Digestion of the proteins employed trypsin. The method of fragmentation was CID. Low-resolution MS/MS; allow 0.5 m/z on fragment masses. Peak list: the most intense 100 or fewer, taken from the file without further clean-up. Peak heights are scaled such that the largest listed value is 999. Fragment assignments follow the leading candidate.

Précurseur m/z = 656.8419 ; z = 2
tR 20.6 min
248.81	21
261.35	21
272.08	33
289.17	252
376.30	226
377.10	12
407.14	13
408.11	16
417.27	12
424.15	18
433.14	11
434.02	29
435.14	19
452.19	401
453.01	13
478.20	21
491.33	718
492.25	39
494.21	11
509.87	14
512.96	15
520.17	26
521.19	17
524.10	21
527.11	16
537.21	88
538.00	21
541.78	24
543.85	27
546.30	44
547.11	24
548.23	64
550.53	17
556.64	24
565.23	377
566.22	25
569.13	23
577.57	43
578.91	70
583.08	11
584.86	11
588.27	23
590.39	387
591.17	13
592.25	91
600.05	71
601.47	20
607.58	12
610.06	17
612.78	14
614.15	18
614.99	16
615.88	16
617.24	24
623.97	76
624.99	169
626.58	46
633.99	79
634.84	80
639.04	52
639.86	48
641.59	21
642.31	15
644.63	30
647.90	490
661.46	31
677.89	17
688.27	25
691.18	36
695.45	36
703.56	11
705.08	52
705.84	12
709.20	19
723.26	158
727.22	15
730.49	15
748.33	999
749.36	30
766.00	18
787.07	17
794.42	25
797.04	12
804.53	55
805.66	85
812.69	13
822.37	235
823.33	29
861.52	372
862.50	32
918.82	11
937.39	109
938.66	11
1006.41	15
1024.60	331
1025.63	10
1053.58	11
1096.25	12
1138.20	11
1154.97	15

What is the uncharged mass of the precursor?
The m/z less the proton mass (1.00728), all multiplied by 2, is 1311.669 Da.

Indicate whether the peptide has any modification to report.
Yes. Modification entry: carbamidomethylation on C1 and a TMT 6/10/11-plex tag on K9.

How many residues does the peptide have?
Length: 9 residues.

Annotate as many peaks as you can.
y_5 = 748.33 | y_2 = 491.33 | precursor-H2O 2+ = 647.90 | b_3 = 452.19 | y_3 = 590.39 | b_4 = 565.23 | y_6 = 861.52 | y_7 = 1024.60 | b_2 = 289.17 | b_7 = 822.37 | y_1 = 376.30 | b_6 = 723.26 | b_8 = 937.39 | a_4 = 537.21 | b_4-NH3 = 548.23 | y_2 iso1 = 492.25 | b_2-NH3 = 272.08 | y_6 iso1 = 862.50 | y_4 = 661.46 | y_5 iso1 = 749.36 | b_7 iso1 = 823.33 | a_7 = 794.42 | b_4 iso1 = 566.22 | b_3 iso1 = 453.01 | y_7 iso1 = 1025.63

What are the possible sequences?
1. C(cam)QYISAVDK(tmt) (99%)

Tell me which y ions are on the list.
y1, y2, y3, y4, y5, y6 and y7.

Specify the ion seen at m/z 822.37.
What appears at m/z 822.37 is b_7, namely the first 7 residues (CQYISAV), charge 1+.